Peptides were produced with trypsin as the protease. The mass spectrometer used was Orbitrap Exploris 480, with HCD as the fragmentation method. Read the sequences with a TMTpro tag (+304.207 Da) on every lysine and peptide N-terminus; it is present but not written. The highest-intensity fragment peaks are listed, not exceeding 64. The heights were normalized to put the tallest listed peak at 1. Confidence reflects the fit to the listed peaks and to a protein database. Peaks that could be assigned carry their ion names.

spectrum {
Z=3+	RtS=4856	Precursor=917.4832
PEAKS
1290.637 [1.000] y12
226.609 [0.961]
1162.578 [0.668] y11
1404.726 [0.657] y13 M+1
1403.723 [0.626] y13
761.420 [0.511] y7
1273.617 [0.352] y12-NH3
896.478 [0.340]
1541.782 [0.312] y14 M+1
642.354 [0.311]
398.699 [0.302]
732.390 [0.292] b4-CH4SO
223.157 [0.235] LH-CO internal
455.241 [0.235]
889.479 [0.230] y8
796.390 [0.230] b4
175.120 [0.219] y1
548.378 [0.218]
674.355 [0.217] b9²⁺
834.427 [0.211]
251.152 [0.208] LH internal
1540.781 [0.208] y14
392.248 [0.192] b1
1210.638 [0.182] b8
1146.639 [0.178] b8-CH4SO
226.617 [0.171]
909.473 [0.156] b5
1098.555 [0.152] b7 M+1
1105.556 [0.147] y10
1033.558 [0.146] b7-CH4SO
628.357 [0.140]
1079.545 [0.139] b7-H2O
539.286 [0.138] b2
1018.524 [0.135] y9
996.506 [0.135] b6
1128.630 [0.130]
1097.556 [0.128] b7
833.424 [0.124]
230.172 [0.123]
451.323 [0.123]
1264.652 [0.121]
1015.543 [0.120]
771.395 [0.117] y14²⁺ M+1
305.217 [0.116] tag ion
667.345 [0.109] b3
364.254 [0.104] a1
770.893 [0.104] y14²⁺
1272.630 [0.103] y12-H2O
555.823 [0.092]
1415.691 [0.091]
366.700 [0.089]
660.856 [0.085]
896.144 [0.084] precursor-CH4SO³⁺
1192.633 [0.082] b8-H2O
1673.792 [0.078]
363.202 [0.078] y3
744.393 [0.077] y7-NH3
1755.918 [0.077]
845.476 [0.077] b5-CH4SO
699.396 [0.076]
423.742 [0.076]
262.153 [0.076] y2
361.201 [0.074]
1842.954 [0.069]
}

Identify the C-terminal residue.
Arginine, i.e. R.

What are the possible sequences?
1. SM[Oxidation]QELSTLHIQGSEQPSLTTSR, probability 0.90

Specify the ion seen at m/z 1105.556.
That peak, m/z 1105.556, is y10: the last 10 residues (SEQPSLTTSR), charge 1+.